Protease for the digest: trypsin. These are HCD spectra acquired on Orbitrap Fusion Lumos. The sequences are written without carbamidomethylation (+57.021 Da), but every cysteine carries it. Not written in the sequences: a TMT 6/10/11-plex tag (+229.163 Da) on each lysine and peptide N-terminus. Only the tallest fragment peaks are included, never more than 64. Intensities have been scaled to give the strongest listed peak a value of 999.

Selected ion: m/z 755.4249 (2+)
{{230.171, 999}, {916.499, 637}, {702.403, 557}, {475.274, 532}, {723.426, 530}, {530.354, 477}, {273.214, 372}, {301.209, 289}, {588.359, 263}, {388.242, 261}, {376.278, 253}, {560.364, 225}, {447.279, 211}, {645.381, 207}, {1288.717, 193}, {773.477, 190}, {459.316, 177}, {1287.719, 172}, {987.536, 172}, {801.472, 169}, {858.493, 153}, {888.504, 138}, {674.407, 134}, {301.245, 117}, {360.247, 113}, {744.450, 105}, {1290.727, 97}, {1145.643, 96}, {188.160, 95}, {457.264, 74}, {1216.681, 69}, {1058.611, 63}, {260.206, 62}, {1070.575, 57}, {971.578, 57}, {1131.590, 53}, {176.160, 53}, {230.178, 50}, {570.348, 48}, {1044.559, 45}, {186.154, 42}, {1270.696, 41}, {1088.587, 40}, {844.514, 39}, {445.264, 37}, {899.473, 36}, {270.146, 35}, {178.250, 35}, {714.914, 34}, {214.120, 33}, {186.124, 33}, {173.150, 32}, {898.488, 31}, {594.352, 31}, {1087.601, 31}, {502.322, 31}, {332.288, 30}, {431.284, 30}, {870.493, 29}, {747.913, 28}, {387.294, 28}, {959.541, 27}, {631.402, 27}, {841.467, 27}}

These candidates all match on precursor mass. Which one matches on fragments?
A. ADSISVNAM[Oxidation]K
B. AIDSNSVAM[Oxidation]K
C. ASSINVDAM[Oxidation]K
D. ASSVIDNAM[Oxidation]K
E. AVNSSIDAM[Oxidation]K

ASSINVDAM[Oxidation]K, labeled C. Compare the matched b and y ions: 5 for A, 5 for B, 10 for C, 7 for D and 6 for E.

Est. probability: 99%
Annotation:
- internal NV-CO, 186.124
- internal NV, 214.120
- intact tag, 230.171
- a1, 273.214
- b1, 301.209
- a2, 360.247
- y1, 376.278
- b2, 388.242
- a3, 447.279
- b3-H2O, 457.264
- y2-CH4SO, 459.316
- b3, 475.274
- y3-CH4SO, 530.354
- a4, 560.364
- b4-H2O, 570.348
- b4, 588.359
- y3, 594.352
- y4-CH4SO, 645.381
- a5, 674.407
- b5, 702.403
- parent-CH4SO(2+), 723.426
- y5-CH4SO, 744.450
- a6, 773.477
- b6, 801.472
- y6-CH4SO, 858.493
- a7, 888.504
- b7-H2O, 898.488
- b7-NH3, 899.473
- b7, 916.499
- a8, 959.541
- y7-CH4SO, 971.578
- b8, 987.536
- y8-CH4SO, 1058.611
- b9-CH4SO, 1070.575
- y9-CH4SO, 1145.643